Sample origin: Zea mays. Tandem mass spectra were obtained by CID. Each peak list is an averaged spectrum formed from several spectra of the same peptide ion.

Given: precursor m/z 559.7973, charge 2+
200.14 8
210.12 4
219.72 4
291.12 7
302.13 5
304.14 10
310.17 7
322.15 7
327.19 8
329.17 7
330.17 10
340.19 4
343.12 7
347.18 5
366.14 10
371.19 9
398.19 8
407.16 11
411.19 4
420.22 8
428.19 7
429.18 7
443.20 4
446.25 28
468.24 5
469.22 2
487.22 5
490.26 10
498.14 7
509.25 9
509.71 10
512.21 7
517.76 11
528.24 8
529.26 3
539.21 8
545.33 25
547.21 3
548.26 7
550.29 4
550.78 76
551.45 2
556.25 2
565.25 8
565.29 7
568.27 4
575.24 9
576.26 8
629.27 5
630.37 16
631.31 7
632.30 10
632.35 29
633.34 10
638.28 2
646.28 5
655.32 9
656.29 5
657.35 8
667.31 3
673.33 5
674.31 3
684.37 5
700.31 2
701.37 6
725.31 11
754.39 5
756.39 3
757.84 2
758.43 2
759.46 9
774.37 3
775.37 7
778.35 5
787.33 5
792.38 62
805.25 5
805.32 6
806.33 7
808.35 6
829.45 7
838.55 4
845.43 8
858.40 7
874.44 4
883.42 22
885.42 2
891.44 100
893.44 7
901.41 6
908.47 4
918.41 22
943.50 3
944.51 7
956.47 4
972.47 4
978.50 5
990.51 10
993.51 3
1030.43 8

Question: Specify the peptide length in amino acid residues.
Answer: Residues: 10.

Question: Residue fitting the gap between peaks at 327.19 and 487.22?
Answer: The residue matching the gap of 160.03 is cysteine (C) with carbamidomethylation, residue mass 160.03.

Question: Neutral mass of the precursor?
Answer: Neutral mass: 1117.580 Da; formula: (m/z − 1.00728) × 2.

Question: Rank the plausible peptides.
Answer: QVVC[Carbamidomethyl]SVVEAK (very high, 99%)

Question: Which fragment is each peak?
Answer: 200.14 a2 | 210.12 b2-H2O | 310.17 b3-NH3 | 327.19 b3 | 329.17 y3-H2O | 347.18 y3 | 446.25 y4 | 469.22 b4-H2O | 487.22 b4 | 545.33 y5 | 550.78 precursor-H2O^2+ | 556.25 b5-H2O | 632.35 y6 | 633.34 y6 M+1 | 655.32 b6-H2O | 656.29 b6-NH3 | 673.33 b6 | 754.39 b7-H2O | 774.37 y7-H2O | 775.37 y7-NH3 | 792.38 y7 | 874.44 y8-NH3 | 883.42 b8-H2O | 891.44 y8 | 901.41 b8 | 972.47 b9 | 990.51 y9

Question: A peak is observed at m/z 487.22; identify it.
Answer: What appears at m/z 487.22 is b4, namely the first 4 residues (QVVC), charge 1+.

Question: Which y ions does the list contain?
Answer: y3, y4, y5, y6, y7, y8 and y9.

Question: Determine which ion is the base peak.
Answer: The peak at m/z 891.44 is the ion y8, which here means the last 8 residues (VCSVVEAK), charge 1+.

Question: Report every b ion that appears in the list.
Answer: b3, b4, b6, b8 and b9.